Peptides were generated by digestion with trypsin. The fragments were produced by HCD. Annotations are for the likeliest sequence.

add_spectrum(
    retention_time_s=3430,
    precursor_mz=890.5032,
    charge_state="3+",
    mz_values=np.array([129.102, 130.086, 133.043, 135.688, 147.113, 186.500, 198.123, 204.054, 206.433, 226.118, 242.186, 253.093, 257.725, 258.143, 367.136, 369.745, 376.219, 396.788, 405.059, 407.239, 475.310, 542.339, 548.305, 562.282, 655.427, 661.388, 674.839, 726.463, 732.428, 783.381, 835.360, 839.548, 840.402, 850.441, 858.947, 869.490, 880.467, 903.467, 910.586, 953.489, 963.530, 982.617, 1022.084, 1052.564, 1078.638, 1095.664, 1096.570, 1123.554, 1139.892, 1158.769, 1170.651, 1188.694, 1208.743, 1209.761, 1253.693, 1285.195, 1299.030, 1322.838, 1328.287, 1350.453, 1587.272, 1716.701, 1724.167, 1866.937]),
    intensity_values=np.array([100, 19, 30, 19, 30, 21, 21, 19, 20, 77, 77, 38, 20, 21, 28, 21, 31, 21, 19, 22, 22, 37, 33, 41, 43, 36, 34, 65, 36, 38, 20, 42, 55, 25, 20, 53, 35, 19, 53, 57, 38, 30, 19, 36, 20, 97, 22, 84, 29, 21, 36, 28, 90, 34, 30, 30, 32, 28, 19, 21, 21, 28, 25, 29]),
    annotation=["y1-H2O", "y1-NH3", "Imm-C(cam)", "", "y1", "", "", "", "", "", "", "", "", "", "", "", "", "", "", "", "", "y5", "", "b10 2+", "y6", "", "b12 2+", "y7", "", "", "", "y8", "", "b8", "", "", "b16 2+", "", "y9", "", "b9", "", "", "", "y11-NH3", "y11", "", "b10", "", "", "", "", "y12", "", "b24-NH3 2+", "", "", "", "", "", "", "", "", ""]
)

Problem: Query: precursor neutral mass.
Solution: (m/z − 1.00728) × 3 = 2668.488 Da.

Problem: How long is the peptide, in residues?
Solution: It has 25 residues.

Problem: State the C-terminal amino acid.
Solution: K = lysine.

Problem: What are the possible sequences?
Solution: IAANHLETLC[Carbamidomethyl]PQIINAALALAARPK - secure, 99%

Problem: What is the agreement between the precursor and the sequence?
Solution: The theoretical m/z is 890.5022, which gives an error of +1.2 ppm.

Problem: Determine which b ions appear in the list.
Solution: b8, b9, b10, b12 and b16.

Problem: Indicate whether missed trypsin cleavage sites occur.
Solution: The peptide contains none.